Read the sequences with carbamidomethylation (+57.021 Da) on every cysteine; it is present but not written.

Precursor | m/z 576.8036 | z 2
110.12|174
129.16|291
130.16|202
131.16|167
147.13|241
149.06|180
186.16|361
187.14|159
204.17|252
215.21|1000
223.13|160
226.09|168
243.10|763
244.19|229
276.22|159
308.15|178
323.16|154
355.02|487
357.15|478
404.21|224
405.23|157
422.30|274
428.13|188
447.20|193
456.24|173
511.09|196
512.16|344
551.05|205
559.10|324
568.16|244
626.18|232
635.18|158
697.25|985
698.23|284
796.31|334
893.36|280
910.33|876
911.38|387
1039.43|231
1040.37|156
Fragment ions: 147.13 = y1+, 276.22 = y2+, 512.16 = y4+, 626.18 = y5+, 697.25 = y6+, 796.31 = y7+, 910.33 = y8+, 1039.43 = y9+, 243.10 = b2+, 357.15 = b3+, 456.24 = b4+, 893.36 = y8-NH3+, 215.21 = a2+, 428.13 = a4+, 698.23 = y6+ isotope, 911.38 = y8+ isotope, 1040.37 = y9+ isotope
Shortlist: {"LENVANHVEK": "99%"}
Modifications: none | Error: -0.7 ppm | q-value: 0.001 | Protein match: guanylate cyclase (PBANKA_0910300, A0A509ALT1) | Position in protein: 1623-1632 | Precursor neutral mass: 1151.593 Da | Residues the ladder does not order: H7-V8

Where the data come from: Origin (species): Plasmodium berghei ANKA. The study examines how the guanylyl cyclase GCα is regulated in Plasmodium berghei, identifying membrane cofactors UGO and SLF needed for schizont egress and gametocyte stimulation. Co-immunoprecipitations from purified gametocytes were analysed by mass spectrometry to find GCα interaction partners. Sample conditions: strain: ANKA; material: purified gametocytes; extract: co-immunoprecipitation, on-bead trypsin digest. Protein digestion was performed with trypsin. Spectrometer: Orbitrap Fusion Lumos. Fragment masses are of low resolution, good to about 0.5 m/z.